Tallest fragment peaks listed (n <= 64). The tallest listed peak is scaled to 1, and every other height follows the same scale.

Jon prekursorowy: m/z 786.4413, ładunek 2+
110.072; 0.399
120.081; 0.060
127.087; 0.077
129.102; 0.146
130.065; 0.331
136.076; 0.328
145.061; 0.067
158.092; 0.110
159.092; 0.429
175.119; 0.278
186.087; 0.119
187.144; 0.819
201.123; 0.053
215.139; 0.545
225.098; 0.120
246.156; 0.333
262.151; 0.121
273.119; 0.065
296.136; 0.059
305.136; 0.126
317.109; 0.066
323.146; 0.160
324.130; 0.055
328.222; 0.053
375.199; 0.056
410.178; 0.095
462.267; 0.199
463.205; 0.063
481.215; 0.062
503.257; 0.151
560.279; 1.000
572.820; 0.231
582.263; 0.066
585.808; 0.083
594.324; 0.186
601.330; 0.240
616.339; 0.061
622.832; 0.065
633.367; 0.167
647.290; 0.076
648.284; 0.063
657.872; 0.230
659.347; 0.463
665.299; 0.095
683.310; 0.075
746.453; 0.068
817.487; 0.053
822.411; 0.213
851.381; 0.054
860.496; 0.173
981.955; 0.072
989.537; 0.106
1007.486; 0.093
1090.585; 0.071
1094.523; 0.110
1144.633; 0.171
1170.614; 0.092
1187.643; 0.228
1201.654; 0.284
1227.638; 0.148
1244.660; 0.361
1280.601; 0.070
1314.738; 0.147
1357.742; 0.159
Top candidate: TILGPTENIK(+43.01)SISR
ID confidence: 90%
Lower-ranked matches: none
Modified residues: carbamylation on K10
Formula: C67H118N20O23
Intensity explained: 36%
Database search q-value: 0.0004
Protein: Mitochondrial-processing peptidase subunit beta (PMPCB, O75439)
Location: 210-223
Organism: Homo sapiens
Order not fixed by the main ion series: T1-I2, S11-I12
Fragment matches: {"y1-NH3": 158.092, "y1": 175.119, "a2": 187.144, "b2": 215.139, "y2": 262.151, "b3": 328.222, "y4": 462.267, "y10-NH3 2+": 585.808, "y10 2+": 594.324, "y5-NH3": 616.339, "y11 2+": 622.832, "y5": 633.367, "y6": 746.453, "y7": 860.496, "y8": 989.537, "y9": 1090.585, "y10-NH3": 1170.614, "y10": 1187.643, "y11-NH3": 1227.638, "y11": 1244.660, "y12": 1357.742}

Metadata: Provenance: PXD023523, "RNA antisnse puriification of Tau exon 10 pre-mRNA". Source species: Homo sapiens. Sample details: strain: SH-SY5Y; material: cells; genotype: stably expressing Tau minigene; treatment: Tau minigene pre-mRNA probe pull-down; extract: RNA antisense purification after UV crosslinking. Proteins were subjected to digestion with trypsin. The peptide ions were fragmented by HCD; the mass spectrometer was Q Exactive HF.